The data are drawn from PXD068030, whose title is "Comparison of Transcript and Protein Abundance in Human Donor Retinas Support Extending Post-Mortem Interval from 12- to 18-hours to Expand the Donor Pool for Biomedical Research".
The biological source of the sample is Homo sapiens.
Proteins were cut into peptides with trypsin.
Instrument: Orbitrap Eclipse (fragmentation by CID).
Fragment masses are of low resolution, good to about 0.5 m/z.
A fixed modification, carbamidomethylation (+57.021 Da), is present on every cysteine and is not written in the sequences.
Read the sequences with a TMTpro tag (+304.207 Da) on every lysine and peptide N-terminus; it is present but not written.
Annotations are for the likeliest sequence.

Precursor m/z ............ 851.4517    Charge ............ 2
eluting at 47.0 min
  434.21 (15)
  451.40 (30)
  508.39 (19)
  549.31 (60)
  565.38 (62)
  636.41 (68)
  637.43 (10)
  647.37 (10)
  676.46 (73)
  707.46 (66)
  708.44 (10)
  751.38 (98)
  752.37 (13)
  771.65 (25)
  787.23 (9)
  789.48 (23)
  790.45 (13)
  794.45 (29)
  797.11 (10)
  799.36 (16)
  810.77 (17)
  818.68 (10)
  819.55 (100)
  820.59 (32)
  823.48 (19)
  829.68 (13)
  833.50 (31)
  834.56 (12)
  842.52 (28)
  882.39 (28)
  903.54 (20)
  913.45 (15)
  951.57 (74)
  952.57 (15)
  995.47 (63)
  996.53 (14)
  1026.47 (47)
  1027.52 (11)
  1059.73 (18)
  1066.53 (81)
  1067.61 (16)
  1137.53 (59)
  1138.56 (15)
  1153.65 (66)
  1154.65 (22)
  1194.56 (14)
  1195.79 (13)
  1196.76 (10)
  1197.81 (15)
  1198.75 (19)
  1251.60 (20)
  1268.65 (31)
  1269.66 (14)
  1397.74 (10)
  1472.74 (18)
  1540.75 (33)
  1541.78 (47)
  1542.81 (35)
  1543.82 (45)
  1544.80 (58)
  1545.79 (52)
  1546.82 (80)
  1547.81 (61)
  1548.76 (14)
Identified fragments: y1 = 451.40 | y2 = 508.39 | y3 = 565.38 | y4 = 636.41 | y5 = 707.46 | y6 = 820.59 | y7 = 951.57 | y9 = 1153.65 | y10 = 1268.65 | b1 = 434.21 | b2 = 549.31 | b4 = 751.38 | b5 = 882.39 | b6 = 995.47 | b8 = 1137.53 | b9 = 1194.56 | b10 = 1251.60 | y8 or b7 = 1066.53 | p-H2O²⁺ = 842.52 | y4 isotope = 637.43 | y5 isotope = 708.44 | b4 isotope = 752.37 | y7 isotope = 952.57 | b6 isotope = 996.53 | b8 isotope = 1138.56 | y9 isotope = 1154.65 | y10 isotope = 1269.66
ID: EDSDMLAAGGK (prob. 0.99)
Monoisotopic mass: 1700.8900 Da; Precursor mass error: -0.7 ppm; Matched intensity: 50%; Cleavages seen: 9 of 10; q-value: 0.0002; Protein: Reticulon-4 (RTN4, Q9NQC3); Location: 401-411; Order taken from the database: S3-D4